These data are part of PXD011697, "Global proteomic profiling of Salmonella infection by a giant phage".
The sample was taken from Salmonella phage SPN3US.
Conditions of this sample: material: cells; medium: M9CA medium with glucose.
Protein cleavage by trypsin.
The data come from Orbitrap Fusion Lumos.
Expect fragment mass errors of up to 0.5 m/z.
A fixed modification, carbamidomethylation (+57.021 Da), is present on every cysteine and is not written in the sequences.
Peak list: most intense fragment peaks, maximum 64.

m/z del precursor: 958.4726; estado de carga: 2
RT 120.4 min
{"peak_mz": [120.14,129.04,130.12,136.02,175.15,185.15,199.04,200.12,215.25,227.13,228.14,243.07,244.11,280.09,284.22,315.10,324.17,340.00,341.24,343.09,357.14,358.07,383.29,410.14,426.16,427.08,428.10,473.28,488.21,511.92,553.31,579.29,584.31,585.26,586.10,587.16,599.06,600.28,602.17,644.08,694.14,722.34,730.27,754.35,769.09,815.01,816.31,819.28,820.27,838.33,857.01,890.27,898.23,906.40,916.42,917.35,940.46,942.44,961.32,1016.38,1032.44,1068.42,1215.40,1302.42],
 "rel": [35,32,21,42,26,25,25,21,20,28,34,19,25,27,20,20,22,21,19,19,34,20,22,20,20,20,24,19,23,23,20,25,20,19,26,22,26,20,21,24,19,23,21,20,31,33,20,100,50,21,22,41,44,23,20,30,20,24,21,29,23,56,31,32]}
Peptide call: LNEAWSFGLGFDAVYAR - firm, 99%
Calculated mass: 1914.9264 Da; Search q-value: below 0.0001
Fragment annotation:
  1068.42 y10
  898.23 y8
  136.02 imm Y
  120.14 imm F
  357.14 b3
  228.14 b2
  1302.42 y12
  1215.40 y11
  586.10 a5
  175.15 y1
  579.29 y5
  428.10 b4
  340.00 b3-NH3
  410.14 b4-H2O
  694.14 y6